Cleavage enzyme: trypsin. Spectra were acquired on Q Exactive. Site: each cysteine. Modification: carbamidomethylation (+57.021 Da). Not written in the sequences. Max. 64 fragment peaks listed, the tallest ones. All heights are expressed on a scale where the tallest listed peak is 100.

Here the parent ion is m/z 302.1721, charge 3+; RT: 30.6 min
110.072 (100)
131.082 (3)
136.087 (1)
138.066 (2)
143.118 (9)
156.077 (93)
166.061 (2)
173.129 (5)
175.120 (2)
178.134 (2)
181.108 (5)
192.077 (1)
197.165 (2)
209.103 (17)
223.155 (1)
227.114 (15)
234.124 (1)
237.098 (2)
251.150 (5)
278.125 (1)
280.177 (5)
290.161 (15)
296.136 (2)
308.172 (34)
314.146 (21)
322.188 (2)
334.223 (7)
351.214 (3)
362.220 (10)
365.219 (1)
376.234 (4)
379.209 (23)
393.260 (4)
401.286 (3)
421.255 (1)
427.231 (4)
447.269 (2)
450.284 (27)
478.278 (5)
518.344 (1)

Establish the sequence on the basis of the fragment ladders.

Given a precursor m/z of 302.1721 and a charge of 3+, the neutral mass equals 903.494 Da.

The y ladder begins at 19.018 (water plus a proton) and is read from the C-terminus:
y1 156.077: +137.059 = H
y2 227.114: +71.037 = A
y3 314.146: +87.032 = S
y4 427.231: +113.085 = L/I
MH+ - last y ion: 477.27 = a gap, not read here

b series, reading in from the N-terminus, initial value a proton (1.007):
b 308.172: +307.165 = a gap, not read here
b 379.209: +71.037 = A
b 478.278: +99.069 = V

That gives {307.165}AVLSAH; these steps do not settle the rest. Read L as L or I.

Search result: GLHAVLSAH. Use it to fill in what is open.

GLH accounts for the 307.165 gap (calc. 307.164).
The whole peptide comes to 903.493 Da, against 903.494 measured.

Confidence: 99%
Fragment ions: imm H = 110.07, y1-H2O = 138.07, a2 = 143.12, y1 = 156.08, y2-H2O = 209.10, int LH-CO = 223.16, y2 = 227.11, int LH = 251.15, a3 = 280.18, b3-H2O = 290.16, y3-H2O = 296.14, b3 = 308.17, y3 = 314.15, int LHA = 322.19, a4 = 351.21, b4 = 379.21, int LHAV = 421.26, y4 = 427.23, a5 = 450.28, b5 = 478.28